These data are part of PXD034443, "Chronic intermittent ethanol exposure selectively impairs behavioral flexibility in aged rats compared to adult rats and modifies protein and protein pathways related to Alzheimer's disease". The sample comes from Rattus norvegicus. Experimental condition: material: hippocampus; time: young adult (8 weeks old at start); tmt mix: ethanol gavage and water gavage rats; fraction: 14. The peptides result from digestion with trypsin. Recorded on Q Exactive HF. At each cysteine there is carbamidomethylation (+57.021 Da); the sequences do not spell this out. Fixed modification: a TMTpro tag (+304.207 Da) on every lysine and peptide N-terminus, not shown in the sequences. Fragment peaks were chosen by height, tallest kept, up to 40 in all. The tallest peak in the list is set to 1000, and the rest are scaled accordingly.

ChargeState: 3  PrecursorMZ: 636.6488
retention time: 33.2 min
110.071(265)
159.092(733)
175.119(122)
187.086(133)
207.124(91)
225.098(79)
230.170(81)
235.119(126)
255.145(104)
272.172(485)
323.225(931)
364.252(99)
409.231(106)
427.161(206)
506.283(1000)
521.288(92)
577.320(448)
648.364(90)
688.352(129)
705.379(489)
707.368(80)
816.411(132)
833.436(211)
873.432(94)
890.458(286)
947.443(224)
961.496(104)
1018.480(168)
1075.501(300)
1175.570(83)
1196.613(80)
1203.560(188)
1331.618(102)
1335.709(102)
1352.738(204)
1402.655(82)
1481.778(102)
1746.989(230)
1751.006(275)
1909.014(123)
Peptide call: Q(-17.03)EWESAGQQAPHPR [0.70]
Observed mass: 1906.925 Da
Annotated peaks: imm. H at 110.071 | imm. W at 159.092 | y1 at 175.119 | internal PH-CO at 207.124 | internal PH at 235.119 | y2-NH3 at 255.145 | y2 at 272.172 | y3 at 409.231 | y4 at 506.283 | y5 at 577.320 | y6-NH3 at 688.352 | y6 at 705.379 | y7-NH3 at 816.411 | y7 at 833.436 | y8-NH3 at 873.432 | y8 at 890.458 | b5 at 947.443 | y9 at 961.496 | b6 at 1018.480 | b7 at 1075.501 | a8 at 1175.570 | b8 at 1203.560 | b9 at 1331.618 | b10 at 1402.655